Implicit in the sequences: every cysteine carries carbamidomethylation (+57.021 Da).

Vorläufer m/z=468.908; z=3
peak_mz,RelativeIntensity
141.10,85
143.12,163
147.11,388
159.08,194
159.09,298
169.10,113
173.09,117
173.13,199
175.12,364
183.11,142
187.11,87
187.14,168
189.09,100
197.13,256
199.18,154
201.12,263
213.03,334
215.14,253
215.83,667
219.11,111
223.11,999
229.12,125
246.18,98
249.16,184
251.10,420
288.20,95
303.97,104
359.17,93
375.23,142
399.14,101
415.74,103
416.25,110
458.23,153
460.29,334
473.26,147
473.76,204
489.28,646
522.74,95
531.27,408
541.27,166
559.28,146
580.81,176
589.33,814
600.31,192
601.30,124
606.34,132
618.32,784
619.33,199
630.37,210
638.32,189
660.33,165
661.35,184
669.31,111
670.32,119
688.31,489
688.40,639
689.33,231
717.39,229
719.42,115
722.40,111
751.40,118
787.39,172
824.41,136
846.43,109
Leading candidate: SRDVTEVENSLR
Probability correct: 0.99
Mods: none; Chemical formula: C56H97N19O23; Share of listed intensity explained: 28%; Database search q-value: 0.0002; Protein match: Complement C2 (C2, Q3SYW2); Protein positions: 314-325; Organism: Bos taurus; Precursor neutral mass: 1403.702 Da; Order taken from the database: S1-D3
Labelled peaks:
- y1, 175.12
- y2, 288.20
- b3, 359.17
- y3, 375.23
- b4, 458.23
- y4, 489.28
- b5-H2O, 541.27
- b5, 559.28
- y5-H2O, 600.31
- y5-NH3, 601.30
- y5, 618.32
- a6, 660.33
- b6-H2O, 670.32
- b6, 688.31
- y6, 717.39
- b7, 787.39
- y7, 846.43

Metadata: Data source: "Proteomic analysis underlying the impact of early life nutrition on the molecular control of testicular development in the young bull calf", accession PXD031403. The sample is from Bos taurus. Sample details: material: testes parenchyma. Proteins were digested with trypsin. Instrument: Q Exactive; fragmentation: HCD.